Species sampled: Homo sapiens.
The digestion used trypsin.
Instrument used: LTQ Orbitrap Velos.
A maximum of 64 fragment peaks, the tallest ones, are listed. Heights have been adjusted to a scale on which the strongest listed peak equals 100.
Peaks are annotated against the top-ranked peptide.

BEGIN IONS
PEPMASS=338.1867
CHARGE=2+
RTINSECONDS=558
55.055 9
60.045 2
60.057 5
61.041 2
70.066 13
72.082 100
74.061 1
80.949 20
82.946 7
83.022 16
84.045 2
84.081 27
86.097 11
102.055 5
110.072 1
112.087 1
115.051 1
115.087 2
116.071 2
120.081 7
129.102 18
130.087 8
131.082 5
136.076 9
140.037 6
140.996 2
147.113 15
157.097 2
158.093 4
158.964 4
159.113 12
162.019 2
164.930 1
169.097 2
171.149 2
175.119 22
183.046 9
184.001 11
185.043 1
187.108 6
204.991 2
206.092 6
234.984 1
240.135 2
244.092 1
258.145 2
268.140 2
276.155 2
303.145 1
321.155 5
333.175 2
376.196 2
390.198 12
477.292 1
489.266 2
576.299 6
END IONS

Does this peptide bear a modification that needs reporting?
No, none.

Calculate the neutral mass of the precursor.
With 1.00728 as the proton mass, (m/z − 1.00728) × 2 = 674.359 Da.

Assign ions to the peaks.
y1 +K 147.113; y2 +E 276.155; y3 +G 333.175; y4 +G 390.198; y5 +V 489.266; y6 +S 576.299; b2 +VS 187.108; y1-H2O 129.102; y1-NH3 130.087; y2-H2O 258.145; b2-H2O 169.097; a2 159.113; int GGE 244.092; immonium S 60.045; immonium V 72.082; immonium E-H2O 84.045; immonium K-NH3 84.081; immonium E 102.055

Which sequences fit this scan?
VSVGGEK
Reliability: high